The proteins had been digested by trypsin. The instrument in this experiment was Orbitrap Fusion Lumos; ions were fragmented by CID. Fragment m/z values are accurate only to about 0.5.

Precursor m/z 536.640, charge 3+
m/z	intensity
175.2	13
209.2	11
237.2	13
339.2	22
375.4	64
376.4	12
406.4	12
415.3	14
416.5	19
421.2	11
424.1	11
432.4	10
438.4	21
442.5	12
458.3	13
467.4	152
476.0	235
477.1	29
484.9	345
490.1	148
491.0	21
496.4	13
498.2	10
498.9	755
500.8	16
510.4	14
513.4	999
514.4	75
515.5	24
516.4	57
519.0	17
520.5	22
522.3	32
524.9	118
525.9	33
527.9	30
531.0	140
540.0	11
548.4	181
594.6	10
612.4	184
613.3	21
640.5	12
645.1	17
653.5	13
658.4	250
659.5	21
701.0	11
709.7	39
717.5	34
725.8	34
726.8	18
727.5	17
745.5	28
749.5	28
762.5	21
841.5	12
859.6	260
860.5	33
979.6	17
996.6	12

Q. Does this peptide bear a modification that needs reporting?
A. Yes, it bears a TMT 6/10/11-plex tag on the N-terminus.

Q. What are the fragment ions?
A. y4 at 513.4 | y5 at 612.4 | y6 at 749.5 | y6²⁺ at 375.4 | y8²⁺ at 476.0 | b4 at 658.4 | b5 at 745.5 | b6 at 859.6 | b7 at 996.6 | b7²⁺ at 498.9 | b8²⁺ at 548.4 | b7-H2O²⁺ or b7-NH3²⁺ at 490.1 | precursor-H2O³⁺ at 531.0 | y4 13C at 514.4 | y5 13C at 613.3 | b4 13C at 659.5 | b6 13C at 860.5

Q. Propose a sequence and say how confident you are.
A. (+229.16)-VLTDSNHVPLQR, very high

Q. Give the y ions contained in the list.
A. y4, y5, y6 and y8.

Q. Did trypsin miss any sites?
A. Missed cleavages: none.